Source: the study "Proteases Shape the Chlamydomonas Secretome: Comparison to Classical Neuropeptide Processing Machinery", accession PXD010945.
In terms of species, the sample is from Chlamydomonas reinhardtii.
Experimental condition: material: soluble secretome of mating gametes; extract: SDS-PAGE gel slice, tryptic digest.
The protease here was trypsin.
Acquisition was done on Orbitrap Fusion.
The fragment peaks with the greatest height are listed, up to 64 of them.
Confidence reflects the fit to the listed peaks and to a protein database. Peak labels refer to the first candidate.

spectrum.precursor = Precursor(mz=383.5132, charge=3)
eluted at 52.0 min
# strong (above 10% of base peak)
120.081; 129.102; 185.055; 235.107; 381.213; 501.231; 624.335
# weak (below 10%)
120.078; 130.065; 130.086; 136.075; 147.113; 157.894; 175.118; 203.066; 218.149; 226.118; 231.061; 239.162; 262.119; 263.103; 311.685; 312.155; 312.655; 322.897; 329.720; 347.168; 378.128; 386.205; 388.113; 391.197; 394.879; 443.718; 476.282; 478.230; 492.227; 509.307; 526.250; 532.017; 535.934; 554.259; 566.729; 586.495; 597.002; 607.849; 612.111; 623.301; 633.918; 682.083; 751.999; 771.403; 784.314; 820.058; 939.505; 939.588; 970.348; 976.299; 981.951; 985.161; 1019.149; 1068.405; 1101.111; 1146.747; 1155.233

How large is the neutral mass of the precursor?
The expression (m/z − 1.00728) × 3 evaluates to 1147.518 Da.

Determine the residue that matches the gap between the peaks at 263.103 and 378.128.
Spacing 115.025 -> aspartate (D), residue mass 115.027.

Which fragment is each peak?
| m/z | ion |
|---|---|
| 120.081 | Imm-F |
| 501.231 | y8(2+) |
| 129.102 | y1-H2O |
| 624.335 | y5 |
| 235.107 | a2 |
| 381.213 | y3 |
| 147.113 | y1 |
| 386.205 | y6(2+) |
| 509.307 | y4 |
| 771.403 | y6 |
| 136.075 | Imm-Y |
| 130.086 | y1-NH3 |
| 218.149 | y2 |
| 443.718 | y7(2+) |
| 231.061 | int. DD |
| 263.103 | b2 |
| 554.259 | int. FDKY |
| 391.197 | int. FDK |
| 492.227 | y8-H2O(2+) |
| 378.128 | b3 |
| 203.066 | int. DD-CO |
| 478.230 | int. DKYA |

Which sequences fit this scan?
- FDDFDKYAK: almost certain

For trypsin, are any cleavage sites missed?
Yes: after K6 (1 in all).

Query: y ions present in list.
y1, y2, y3, y4, y5, y6, y7 and y8.

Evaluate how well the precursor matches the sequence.
Against the calculated m/z of 383.5135, the error is -0.7 ppm.

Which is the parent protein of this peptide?
Eukaryotic translation initiation factor 3 subunit B (CHLRE_03g190100v5, A8IRV6), residues 152 to 160.